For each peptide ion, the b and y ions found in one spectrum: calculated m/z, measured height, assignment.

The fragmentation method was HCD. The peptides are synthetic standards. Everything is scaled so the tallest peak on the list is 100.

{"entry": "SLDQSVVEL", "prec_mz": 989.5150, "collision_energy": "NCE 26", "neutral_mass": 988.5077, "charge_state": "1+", "peaks": [[201.123, 16, "b2"], [316.150, 15, "b3"], [444.209, 48, "b4"], [531.241, 53, "b5"], [630.309, 100, "b6"], [674.372, 16, "y6"], [729.378, 92, "b7"], [789.399, 18, "y7"], [858.420, 48, "b8"]]}

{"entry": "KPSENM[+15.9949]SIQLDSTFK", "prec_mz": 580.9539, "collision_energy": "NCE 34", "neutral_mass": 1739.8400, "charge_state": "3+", "peaks": [[147.113, 21, "y1"], [157.097, 1, "b3²⁺"], [226.155, 13, "b2"], [278.640, 5, "b5²⁺"], [294.181, 29, "y2"], [313.187, 2, "b3"], [352.158, 37, "b6²⁺"], [355.690, 1, "y6²⁺"], [395.229, 15, "y3"], [395.674, 19, "b7²⁺"], [419.719, 2, "y7²⁺"], [442.230, 7, "b4"], [452.216, 2, "b8²⁺"], [482.261, 44, "y4"], [556.273, 47, "b5"], [597.288, 56, "y5"], [703.308, 28, "b6"], [710.372, 75, "y6"], [790.340, 69, "b7"], [797.875, 1, "b14²⁺"], [838.430, 100, "y7"], [903.424, 14, "b8"], [951.515, 10, "y8"], [1031.483, 5, "b9"], [1038.547, 7, "y9"]]}

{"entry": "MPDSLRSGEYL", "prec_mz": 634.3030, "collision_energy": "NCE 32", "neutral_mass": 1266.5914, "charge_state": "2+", "peaks": [[132.102, 17, "y1"], [229.101, 6, "b2"], [295.165, 26, "y2"], [344.127, 7, "b3"], [424.208, 1, "y3"], [431.159, 3, "b4"], [487.224, 10, "b9²⁺"], [544.244, 1, "b5"], [568.261, 1, "y5"], [568.783, 83, "y10²⁺"], [700.345, 5, "b6"], [724.362, 13, "y6"], [787.377, 1, "b7"], [837.446, 10, "y7"], [844.398, 3, "b8"], [924.479, 46, "y8"], [973.441, 40, "b9"], [1039.505, 77, "y9"], [1136.558, 100, "y10"]]}

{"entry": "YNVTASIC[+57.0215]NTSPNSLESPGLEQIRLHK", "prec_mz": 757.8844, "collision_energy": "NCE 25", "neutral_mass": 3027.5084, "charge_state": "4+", "peaks": [[147.113, 6, "y1"], [278.114, 36, "b2"], [284.172, 3, "y2"], [377.182, 12, "b3"], [397.753, 3, "y6²⁺"], [478.230, 7, "b4"], [549.267, 5, "b5"], [595.854, 11, "y10²⁺"], [606.667, 36, "y16³⁺"], [635.678, 7, "y17³⁺"], [639.370, 10, "y11²⁺"], [703.891, 9, "y12²⁺"], [749.383, 19, "b7"], [760.433, 9, "y13²⁺"], [760.718, 3, "y20³⁺"], [803.949, 13, "y14²⁺"], [860.971, 10, "y15²⁺"], [909.497, 100, "y16²⁺"], [953.013, 23, "y17²⁺"], [961.475, 6, "b26³⁺"], [1003.537, 9, "y18²⁺"], [1060.558, 10, "y19²⁺"], [1140.574, 6, "y20²⁺"], [1190.700, 6, "y10"]]}

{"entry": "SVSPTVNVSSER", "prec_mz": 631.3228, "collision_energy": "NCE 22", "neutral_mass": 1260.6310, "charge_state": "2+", "peaks": [[175.119, 1, "y1"], [187.108, 14, "b2"], [274.140, 14, "b3"], [304.162, 1, "y2"], [371.193, 1, "b4"], [391.194, 2, "y3"], [446.230, 1, "y8²⁺"], [472.240, 1, "b5"], [478.226, 6, "y4"], [494.757, 73, "y9²⁺"], [538.273, 100, "y10²⁺"], [571.309, 2, "b6"], [577.294, 2, "y5"], [587.807, 1, "y11²⁺"], [685.352, 1, "b7"], [691.337, 12, "y6"], [784.420, 1, "b8"], [790.405, 3, "y7"], [871.452, 1, "b9"], [891.453, 3, "y8"], [988.506, 21, "y9"], [1075.538, 17, "y10"], [1087.527, 1, "b11"]]}

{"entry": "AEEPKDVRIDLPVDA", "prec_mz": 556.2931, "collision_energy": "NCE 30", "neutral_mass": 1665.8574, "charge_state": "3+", "peaks": [[201.087, 15, "b2"], [205.082, 58, "y2"], [304.150, 1, "y3"], [330.130, 7, "b3"], [401.203, 3, "y4"], [463.241, 1, "b8²⁺"], [577.296, 36, "b10²⁺"], [633.838, 100, "b11²⁺"], [670.304, 6, "b6"], [682.364, 29, "b12²⁺"], [731.899, 49, "b13²⁺"], [769.373, 1, "b7"], [789.412, 41, "b14²⁺"], [1153.585, 2, "b10"], [1266.669, 4, "b11"]]}

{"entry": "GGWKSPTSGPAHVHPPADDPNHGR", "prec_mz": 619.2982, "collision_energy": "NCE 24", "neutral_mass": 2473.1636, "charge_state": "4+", "peaks": [[290.651, 50, "y5²⁺"], [301.130, 5, "b3"], [348.165, 20, "y6²⁺"], [369.199, 6, "y3"], [429.224, 6, "b4"], [467.234, 5, "b14³⁺"], [478.235, 6, "b10²⁺"], [489.723, 6, "y9²⁺"], [516.257, 11, "b5"], [538.249, 100, "y10²⁺"], [539.594, 8, "y15³⁺"], [555.615, 5, "b17³⁺"], [558.601, 8, "y16³⁺"], [580.295, 29, "y5"], [582.283, 18, "b12²⁺"], [593.957, 10, "b18³⁺"], [606.779, 23, "y11²⁺"], [631.817, 16, "b13²⁺"], [632.299, 47, "b19³⁺"], [653.645, 24, "y19³⁺"], [656.313, 5, "y12²⁺"], [682.656, 42, "y20³⁺"], [695.322, 11, "y6"], [700.347, 62, "b14²⁺"], [714.357, 7, "b7"], [724.843, 18, "y13²⁺"], [725.354, 15, "y21³⁺"], [748.351, 8, "b22³⁺"], [808.887, 11, "y15²⁺"], [837.398, 6, "y16²⁺"], [858.410, 10, "b9"], [880.914, 9, "y17²⁺"], [890.432, 28, "b18²⁺"], [947.945, 29, "b19²⁺"]]}

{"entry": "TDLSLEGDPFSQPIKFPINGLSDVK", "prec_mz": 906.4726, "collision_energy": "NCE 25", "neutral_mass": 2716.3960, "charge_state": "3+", "peaks": [[147.113, 3, "y1"], [217.082, 37, "b2"], [246.181, 11, "y2"], [330.166, 32, "b3"], [417.198, 34, "b4"], [530.282, 16, "b5"], [545.301, 2, "y10²⁺"], [609.348, 6, "y11²⁺"], [659.325, 18, "b6"], [714.417, 15, "y13²⁺"], [716.346, 3, "b7"], [732.389, 3, "y7"], [778.446, 2, "y14²⁺"], [821.962, 7, "y15²⁺"], [831.373, 13, "b8"], [888.446, 9, "b16²⁺"], [942.525, 21, "y9"], [944.022, 91, "y17²⁺"], [1001.536, 15, "y18²⁺"], [1030.047, 96, "y19²⁺"], [1089.594, 26, "y10"], [1094.568, 100, "y20²⁺"], [1151.110, 51, "y21²⁺"], [1194.626, 60, "y22²⁺"], [1251.168, 9, "y23²⁺"], [1427.826, 8, "y13"]]}

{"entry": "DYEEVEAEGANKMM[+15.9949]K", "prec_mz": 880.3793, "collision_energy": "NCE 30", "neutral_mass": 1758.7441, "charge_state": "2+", "peaks": [[147.113, 19, "y1"], [279.098, 64, "b2"], [408.140, 66, "b3"], [425.189, 16, "y3"], [498.236, 4, "y9²⁺"], [537.183, 100, "b4"], [553.284, 12, "y4"], [562.757, 13, "y10²⁺"], [612.292, 24, "y11²⁺"], [636.251, 28, "b5"], [667.327, 13, "y5"], [676.813, 29, "y12²⁺"], [738.364, 7, "y6"], [741.334, 29, "y13²⁺"], [765.294, 13, "b6"], [795.385, 54, "y7"], [822.866, 12, "y14²⁺"], [836.331, 12, "b7"], [924.428, 33, "y8"], [965.373, 6, "b8"], [995.465, 60, "y9"], [1124.507, 73, "y10"], [1223.576, 22, "y11"], [1352.618, 10, "y12"]]}